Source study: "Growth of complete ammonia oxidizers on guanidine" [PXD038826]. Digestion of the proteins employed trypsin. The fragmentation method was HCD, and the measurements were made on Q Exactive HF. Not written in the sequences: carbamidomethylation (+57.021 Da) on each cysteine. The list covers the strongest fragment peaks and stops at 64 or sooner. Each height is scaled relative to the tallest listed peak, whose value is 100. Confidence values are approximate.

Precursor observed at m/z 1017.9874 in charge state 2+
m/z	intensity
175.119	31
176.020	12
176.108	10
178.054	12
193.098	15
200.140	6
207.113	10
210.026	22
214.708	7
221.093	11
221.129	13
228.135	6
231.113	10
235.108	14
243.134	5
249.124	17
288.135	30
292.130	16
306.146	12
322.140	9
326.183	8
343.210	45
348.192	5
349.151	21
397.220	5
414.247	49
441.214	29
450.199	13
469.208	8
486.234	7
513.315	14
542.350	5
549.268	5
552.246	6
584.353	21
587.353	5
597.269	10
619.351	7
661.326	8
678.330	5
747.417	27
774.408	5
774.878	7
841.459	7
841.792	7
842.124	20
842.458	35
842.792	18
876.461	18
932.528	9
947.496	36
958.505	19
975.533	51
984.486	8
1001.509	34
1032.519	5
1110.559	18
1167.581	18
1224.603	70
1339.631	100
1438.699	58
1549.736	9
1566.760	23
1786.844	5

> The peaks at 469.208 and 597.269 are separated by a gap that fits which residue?
The interval measures 128.061 and matches glutamine (Q), residue mass 128.059.

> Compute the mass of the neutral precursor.
The calculation (m/z − 1.00728) × 2 returns 2033.960 Da.

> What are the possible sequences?
FTGYQVDGGYAEYAVAPAR
Confidence: 99%
Competing matches: n/a

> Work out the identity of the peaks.
y1 = 175.119; y3 = 343.210; y4 = 414.247; y5 = 513.315; y6 = 584.353; y7 = 747.417; y8 = 876.461; y9 = 947.496; y10 = 1110.559; y11 = 1167.581; y12 = 1224.603; y13 = 1339.631; y14 = 1438.699; y15 = 1566.760; y17 = 1786.844; b2 = 249.124; b3 = 306.146; b4 = 469.208; b5 = 597.269; y3-17 = 326.183; y4-17 = 397.220; y15-17 = 1549.736; y15-18^2+ = 774.878; b2-18 = 231.113; b3-18 = 288.135; b6-18 = 678.330; a2 = 221.129; a4 = 441.214; int. GY-28 = 193.098; int. QV-28 = 200.140; int. YA-28 = 207.113; int. GY = 221.093; int. QV = 228.135; int. YA = 235.108; int. YQ = 292.130; int. TGY = 322.140; int. GYQ = 349.151; int. TGYQ = 450.199

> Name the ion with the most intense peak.
The identity of the m/z 1339.631 peak is y13: the last 13 residues (DGGYAEYAVAPAR), charge 1+.

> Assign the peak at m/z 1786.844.
m/z 1786.844 = y17; the last 17 residues (GYQVDGGYAEYAVAPAR), charge 1+.

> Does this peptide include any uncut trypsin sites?
Zero missed sites.